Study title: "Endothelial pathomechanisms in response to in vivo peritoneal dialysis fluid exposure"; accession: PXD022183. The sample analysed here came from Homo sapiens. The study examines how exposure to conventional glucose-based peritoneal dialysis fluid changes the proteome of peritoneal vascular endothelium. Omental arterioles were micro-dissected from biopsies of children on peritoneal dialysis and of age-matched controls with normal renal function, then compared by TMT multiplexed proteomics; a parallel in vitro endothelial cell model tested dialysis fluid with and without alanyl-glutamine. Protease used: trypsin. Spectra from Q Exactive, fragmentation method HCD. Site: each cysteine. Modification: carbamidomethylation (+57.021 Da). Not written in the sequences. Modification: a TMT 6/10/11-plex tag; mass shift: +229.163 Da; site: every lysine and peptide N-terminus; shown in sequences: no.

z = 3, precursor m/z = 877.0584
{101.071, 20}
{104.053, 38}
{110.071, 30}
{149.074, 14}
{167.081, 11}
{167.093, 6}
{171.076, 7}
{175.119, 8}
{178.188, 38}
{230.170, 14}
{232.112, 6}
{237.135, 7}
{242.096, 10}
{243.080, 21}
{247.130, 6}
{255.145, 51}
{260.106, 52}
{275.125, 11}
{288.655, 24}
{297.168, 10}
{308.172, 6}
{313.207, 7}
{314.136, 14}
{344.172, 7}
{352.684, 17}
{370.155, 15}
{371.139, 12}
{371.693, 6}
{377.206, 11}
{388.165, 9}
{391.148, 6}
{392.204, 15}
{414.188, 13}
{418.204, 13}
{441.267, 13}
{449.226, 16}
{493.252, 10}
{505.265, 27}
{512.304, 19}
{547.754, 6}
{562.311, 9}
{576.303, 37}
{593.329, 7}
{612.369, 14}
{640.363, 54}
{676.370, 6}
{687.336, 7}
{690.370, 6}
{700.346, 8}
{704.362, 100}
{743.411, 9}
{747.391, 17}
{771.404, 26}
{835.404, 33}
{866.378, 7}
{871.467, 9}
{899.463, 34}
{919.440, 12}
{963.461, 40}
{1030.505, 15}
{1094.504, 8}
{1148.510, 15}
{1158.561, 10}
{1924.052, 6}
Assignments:
y2 255.145
y3 392.204
y4 449.226
y5 562.311
y7 690.370
y8 747.391
y10 919.440
y13 1148.510
b1 377.206
b2 505.265
b3 576.303
b4 704.362
b5 835.404
b6 963.461
b7 1094.504
y2-H2O 237.135
b2-CH4SO 441.267
b3-CH4SO 512.304
b4-CH4SO 640.363
b4-NH3 687.336
b5-CH4SO 771.404
b6-CH4SO 899.463
b7-CH4SO 1030.505
b8-CH4SO 1158.561
a4 676.370
internal-QM-CO 232.112
internal-HH-CO 247.130
internal-QM 260.106
internal-HH 275.125
internal-LGH 308.172
internal-QMQ 388.165
internal-MQM 391.148
Q immonium 101.071
M immonium 104.053
H immonium 110.071
tag ion 230.170
Hits:
1) M(ox)QAQMQMQMQGGDGDGGALGHHV - high, 99%
PTMs: oxidation on M1
Theoretical neutral mass: 2628.1504 Da
Intensity explained: 71%
Source protein: Septin-2 (SEPTIN2, Q15019)
Order taken from the database: Q8-Q10, G11-D13, G14-D15, G17-A18, H22-V23